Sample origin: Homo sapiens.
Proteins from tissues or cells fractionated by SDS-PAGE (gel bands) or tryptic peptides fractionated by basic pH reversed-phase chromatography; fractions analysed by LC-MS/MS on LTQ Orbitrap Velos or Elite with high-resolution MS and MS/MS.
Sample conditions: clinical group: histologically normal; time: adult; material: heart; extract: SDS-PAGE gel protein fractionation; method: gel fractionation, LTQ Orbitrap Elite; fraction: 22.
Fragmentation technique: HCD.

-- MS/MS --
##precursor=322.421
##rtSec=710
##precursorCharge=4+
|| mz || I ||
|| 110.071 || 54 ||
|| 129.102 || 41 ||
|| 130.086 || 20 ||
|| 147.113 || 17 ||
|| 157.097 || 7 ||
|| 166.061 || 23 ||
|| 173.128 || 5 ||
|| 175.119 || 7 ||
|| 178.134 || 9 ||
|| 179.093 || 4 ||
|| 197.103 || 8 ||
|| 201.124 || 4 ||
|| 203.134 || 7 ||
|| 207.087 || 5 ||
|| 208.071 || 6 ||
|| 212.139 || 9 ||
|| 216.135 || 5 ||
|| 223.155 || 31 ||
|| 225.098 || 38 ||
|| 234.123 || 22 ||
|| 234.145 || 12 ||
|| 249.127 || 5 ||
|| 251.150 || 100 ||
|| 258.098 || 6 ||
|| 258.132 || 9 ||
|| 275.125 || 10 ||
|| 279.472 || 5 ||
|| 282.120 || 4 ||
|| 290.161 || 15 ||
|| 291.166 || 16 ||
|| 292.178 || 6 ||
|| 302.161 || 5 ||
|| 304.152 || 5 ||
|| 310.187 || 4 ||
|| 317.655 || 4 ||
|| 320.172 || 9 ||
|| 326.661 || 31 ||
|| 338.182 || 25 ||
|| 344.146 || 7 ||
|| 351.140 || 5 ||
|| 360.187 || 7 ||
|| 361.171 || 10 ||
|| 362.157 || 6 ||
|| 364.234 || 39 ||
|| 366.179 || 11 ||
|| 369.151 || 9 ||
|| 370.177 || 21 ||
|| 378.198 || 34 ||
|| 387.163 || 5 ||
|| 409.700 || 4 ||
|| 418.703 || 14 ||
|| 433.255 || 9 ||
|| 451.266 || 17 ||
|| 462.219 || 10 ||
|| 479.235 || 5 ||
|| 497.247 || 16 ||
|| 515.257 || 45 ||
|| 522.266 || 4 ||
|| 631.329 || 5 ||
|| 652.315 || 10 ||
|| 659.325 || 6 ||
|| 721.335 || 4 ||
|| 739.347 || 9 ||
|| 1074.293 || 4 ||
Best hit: IHLSPSHHSGSK
Confidence in the match: very strong, 99%
Other contenders: none close
Modifications: none; Calculated mass: 1285.6527 Da; Matched intensity: 80%
Peak labels: 251.150 -> b2+; 110.071 -> Imm-H; 515.257 -> y5+; 129.102 -> y1-H2O+; 364.234 -> b3+; 225.098 -> internal SH; 378.198 -> y4+; 223.155 -> a2+; 326.661 -> y6++; 338.182 -> internal HLS; 370.177 -> y7++; 130.086 -> y1-NH3+; 147.113 -> y1+; 451.266 -> b4+; 497.247 -> y5-H2O+; 291.166 -> y3+; 418.703 -> y8++; 234.145 -> y2+; 652.315 -> y6+; 361.171 -> y4-NH3+; 275.125 -> internal HH; 462.219 -> y9++; 369.151 -> internal HSGS; 739.347 -> y7+; 320.172 -> internal HLS-H2O; 258.132 -> y5++; 433.255 -> b4-H2O+; 197.103 -> internal SH-CO; 344.146 -> internal SHH-H2O; 360.187 -> y4-H2O+; 362.157 -> internal SHH; 279.472 -> y8+++; 207.087 -> internal SH-H2O; 173.128 -> internal LS-CO; 216.135 -> y2-H2O+; 249.127 -> y5-H2O++; 317.655 -> y6-H2O++; 282.120 -> internal HSG; 409.700 -> y8-H2O++; 721.335 -> y7-H2O+; 201.124 -> internal LS